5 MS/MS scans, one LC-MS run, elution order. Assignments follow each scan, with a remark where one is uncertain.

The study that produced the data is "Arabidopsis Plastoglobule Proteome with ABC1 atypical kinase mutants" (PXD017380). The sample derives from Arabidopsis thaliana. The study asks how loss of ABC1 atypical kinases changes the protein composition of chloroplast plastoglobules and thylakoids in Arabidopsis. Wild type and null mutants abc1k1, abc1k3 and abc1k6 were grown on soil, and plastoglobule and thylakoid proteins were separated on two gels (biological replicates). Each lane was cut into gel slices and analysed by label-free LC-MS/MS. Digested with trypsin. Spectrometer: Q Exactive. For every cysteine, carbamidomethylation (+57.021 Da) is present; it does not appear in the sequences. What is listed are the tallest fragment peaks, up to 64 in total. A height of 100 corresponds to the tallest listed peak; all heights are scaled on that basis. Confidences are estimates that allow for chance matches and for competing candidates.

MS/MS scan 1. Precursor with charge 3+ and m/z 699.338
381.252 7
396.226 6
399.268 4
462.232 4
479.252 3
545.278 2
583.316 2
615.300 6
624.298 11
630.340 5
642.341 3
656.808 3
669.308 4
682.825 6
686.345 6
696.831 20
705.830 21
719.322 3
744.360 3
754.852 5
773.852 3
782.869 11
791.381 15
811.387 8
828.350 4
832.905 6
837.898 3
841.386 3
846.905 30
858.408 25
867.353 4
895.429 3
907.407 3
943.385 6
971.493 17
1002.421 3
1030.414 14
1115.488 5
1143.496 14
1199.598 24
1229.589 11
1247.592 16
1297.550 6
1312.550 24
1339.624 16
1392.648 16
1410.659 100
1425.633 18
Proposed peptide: unidentified
Neutral mass: 2094.992 Da

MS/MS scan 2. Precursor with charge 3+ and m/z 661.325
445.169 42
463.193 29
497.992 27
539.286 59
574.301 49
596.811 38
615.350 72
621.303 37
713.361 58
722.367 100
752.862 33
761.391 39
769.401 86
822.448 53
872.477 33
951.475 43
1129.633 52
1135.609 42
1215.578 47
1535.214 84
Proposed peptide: not identified
Neutral mass: 1980.953 Da

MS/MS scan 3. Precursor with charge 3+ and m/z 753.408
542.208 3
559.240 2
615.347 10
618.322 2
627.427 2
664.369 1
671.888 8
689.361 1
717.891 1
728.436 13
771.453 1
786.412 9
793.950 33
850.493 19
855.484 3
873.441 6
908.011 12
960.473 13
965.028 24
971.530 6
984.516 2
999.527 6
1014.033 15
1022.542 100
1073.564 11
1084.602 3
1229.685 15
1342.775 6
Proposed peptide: unknown
Neutral mass: 2257.202 Da

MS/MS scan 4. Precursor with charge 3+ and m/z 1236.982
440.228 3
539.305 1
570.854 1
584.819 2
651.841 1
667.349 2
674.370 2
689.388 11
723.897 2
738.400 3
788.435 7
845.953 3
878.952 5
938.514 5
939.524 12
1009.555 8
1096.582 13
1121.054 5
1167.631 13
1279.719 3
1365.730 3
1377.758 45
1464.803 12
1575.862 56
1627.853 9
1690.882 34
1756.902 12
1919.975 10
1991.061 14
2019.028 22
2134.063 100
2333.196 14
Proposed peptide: ILQEELGRPIESVYEYVDPTPIASASIAQVHGAR
Probability: 0.90
Other possibilities: none found
Elemental formula: C165H262N44O53 | Intensity explained: 90% | Neutral mass: 3707.924 Da
Assignments: 539.305 is y5, 674.370 is b12-18(2+), 689.388 is y14(2+), 723.897 is b13-18(2+), 738.400 is y7, 788.435 is y16(2+), 845.953 is y17(2+), 878.952 is b15(2+), 938.514 is y9, 939.524 is b8, 1009.555 is y10, 1096.582 is y11, 1167.631 is y12, 1365.730 is b12, 1377.758 is y14, 1464.803 is b13, 1575.862 is y16, 1627.853 is b14, 1690.882 is y17, 1756.902 is b15, 1919.975 is b16, 2019.028 is b17, 2134.063 is b18

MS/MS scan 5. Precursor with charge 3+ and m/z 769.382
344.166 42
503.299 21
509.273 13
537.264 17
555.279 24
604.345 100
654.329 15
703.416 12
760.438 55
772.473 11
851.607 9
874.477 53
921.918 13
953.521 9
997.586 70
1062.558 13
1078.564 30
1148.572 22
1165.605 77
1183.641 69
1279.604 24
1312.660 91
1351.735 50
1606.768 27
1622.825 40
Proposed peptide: [Gln->pyro-Glu]-QTGAPVM[Oxidation]PNVFSGFNGVTASVAR
Probability: 0.90
Other possibilities: none found
Elemental formula: C101H156N28O32S | Intensity explained: 65% | Neutral mass: 2305.124 Da
Assignments: 344.166 is internal-PVM[Oxidation], 503.299 is y5, 509.273 is a6, 537.264 is b6, 604.345 is y6, 654.329 is internal-PVM[Oxidation]PNV, 703.416 is y7, 760.438 is y8, 874.477 is y9, 1078.564 is y11, 1148.572 is y12-17, 1165.605 is y12, 1312.660 is y13, 1622.825 is y16